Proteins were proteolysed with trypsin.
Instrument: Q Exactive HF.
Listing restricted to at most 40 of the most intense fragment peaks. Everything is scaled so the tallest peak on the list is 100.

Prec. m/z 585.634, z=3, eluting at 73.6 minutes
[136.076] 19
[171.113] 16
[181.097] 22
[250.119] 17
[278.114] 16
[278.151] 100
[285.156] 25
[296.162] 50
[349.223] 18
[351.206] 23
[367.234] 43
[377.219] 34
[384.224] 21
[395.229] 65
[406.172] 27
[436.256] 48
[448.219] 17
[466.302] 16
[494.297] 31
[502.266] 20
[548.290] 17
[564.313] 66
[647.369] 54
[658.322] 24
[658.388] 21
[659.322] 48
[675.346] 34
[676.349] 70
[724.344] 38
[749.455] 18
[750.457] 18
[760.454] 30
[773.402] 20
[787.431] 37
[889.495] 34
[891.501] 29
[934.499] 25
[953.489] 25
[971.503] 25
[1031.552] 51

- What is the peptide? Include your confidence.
  [TMTpro]-MQC[Carbamidomethyl]PFEQELLR
Match confidence: 0.99

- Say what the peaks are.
  436.256 b1, 564.313 b2, 658.388 y5, 724.344 b3, 787.431 y6, 934.499 y7, 1031.552 y8

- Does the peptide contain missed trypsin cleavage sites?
  No, none.

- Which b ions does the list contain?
  b1, b2 and b3.

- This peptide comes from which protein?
  Actin-associated protein FAM107A (Fam107a, M0R3K6), residues 79 to 89; the same sequence is also encoded elsewhere (other genes: 1).

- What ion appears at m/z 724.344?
  You are looking at b3 at m/z 724.344, which corresponds to the first 3 residues (MQC), charge 1+.